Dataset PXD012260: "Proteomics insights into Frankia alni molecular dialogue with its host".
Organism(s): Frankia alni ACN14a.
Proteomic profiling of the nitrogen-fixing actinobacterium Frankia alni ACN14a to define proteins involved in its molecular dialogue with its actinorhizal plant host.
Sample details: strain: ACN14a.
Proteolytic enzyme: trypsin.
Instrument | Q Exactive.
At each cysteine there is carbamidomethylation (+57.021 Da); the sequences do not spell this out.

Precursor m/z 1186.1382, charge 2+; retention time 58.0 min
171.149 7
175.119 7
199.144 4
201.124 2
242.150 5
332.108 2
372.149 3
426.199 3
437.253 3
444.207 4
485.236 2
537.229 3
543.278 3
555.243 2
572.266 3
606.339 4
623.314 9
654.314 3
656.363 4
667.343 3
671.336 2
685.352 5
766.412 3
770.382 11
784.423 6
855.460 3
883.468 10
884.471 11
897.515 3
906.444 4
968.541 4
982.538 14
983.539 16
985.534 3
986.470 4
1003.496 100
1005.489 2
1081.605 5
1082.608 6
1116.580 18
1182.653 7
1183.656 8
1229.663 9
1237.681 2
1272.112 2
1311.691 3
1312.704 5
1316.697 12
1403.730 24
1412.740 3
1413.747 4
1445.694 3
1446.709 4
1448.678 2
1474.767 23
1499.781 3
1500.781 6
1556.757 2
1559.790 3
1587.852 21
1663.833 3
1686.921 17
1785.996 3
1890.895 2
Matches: {"IQAGDTVVLASSLIPGNENAVFR": "99%"}
Modified residues: none | Chemical formula: C104H171N29O34 | Bond coverage: 14 of 22 | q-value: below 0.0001 | Species: Frankia alni | Order not shown by the fragments: I1-Q2, A3-D5, G16-E18, N19-F22
Fragment assignments: [(171.149, "internal-VV-CO"), (175.119, "y(1)+"), (199.144, "internal-VV"), (201.124, "internal-TV"), (242.150, "b(2)+"), (372.149, "internal-QAGD"), (485.236, "b(5)+"), (606.339, "y(5)+"), (667.343, "b(7)-H2O+"), (685.352, "b(7)+"), (766.412, "b(8)-H2O+"), (784.423, "b(8)+"), (906.444, "y(8)+"), (968.541, "b(10)+"), (986.470, "y(9)-NH3+"), (1003.496, "y(9)+"), (1116.580, "y(10)+"), (1229.663, "y(11)+"), (1237.681, "b(13)-H2O+"), (1316.697, "y(12)+"), (1403.730, "y(13)+"), (1474.767, "y(14)+"), (1587.852, "y(15)+"), (1686.921, "y(16)+"), (1785.996, "y(17)+")]